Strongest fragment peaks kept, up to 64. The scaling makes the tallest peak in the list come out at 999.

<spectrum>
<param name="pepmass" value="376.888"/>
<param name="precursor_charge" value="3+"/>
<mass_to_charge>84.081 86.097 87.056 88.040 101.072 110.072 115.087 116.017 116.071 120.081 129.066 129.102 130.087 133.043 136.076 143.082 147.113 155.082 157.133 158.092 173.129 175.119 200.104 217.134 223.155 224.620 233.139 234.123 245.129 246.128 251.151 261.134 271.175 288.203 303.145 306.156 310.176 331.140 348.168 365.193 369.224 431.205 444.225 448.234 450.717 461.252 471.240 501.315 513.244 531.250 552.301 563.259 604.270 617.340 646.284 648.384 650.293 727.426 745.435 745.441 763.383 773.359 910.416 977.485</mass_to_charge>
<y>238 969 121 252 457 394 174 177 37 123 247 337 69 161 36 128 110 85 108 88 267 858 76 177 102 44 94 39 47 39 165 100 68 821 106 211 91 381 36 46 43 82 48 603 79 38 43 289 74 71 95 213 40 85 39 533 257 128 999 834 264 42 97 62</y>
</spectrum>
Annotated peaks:
84.08  imm. K-NH3
86.10  imm. L/I
101.07  a2
120.08  imm. F
129.07  b2
129.10  y1-H2O
130.09  y1-NH3
147.11  y1
200.10  b3
501.32  y4
648.38  y5
727.43  y6-H2O
745.44  y6
Proposed peptide: GAAALPFTRPK
How sure: secure, 99%
Mods: none; Monoisotopic mass: 1127.6451 Da; Share of listed intensity explained: 35%; Bonds covered: 6 of 10; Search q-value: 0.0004

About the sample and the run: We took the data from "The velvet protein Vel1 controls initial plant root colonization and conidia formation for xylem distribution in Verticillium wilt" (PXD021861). Source species: Verticillium dahliae JR2. Recorded for this sample: strain: JR2; material: mycelium; medium: potato dextrose medium; time: 72 h growth; extract: GFP-Trap affinity pull-down. Protease used: trypsin. The instrument in this experiment was Q Exactive HF. Fragment m/z values are singly charged equivalents where a charge could be assigned, and as recorded otherwise.